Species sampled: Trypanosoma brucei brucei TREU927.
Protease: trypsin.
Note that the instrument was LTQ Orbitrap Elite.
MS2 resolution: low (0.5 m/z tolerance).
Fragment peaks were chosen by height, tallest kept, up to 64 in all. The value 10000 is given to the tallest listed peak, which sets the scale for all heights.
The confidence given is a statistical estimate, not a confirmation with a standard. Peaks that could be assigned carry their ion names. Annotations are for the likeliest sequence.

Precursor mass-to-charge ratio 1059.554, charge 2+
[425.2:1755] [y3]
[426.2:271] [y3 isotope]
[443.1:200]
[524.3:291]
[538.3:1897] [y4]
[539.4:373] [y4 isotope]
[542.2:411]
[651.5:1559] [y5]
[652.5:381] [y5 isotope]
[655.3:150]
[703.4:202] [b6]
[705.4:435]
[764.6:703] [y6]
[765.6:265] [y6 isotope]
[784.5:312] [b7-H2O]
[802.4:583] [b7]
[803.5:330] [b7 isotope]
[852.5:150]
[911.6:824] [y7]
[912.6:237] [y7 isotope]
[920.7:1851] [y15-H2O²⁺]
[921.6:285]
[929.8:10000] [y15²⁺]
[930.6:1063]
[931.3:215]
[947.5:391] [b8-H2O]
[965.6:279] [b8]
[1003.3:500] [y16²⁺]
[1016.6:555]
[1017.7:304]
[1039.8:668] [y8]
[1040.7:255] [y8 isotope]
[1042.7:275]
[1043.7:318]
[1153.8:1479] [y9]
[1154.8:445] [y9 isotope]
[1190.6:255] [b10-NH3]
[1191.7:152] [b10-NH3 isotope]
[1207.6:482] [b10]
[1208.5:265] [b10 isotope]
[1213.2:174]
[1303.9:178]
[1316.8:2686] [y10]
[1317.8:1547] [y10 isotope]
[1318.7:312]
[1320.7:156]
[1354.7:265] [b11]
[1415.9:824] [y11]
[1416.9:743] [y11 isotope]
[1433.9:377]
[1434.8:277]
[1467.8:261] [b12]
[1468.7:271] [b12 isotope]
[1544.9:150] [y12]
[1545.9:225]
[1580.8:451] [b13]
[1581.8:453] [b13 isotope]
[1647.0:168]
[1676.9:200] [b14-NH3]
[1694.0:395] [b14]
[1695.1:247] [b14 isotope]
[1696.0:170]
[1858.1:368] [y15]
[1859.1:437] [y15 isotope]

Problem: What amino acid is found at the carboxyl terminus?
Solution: R = arginine.

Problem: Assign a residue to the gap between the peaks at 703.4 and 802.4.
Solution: It works out to 99.0, which fits valine (V) (residue mass 99.1).

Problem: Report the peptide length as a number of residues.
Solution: Residue count: 17.

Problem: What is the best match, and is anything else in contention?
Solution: LFPDTEVYNQFLLLYSR
Reliability: 0.90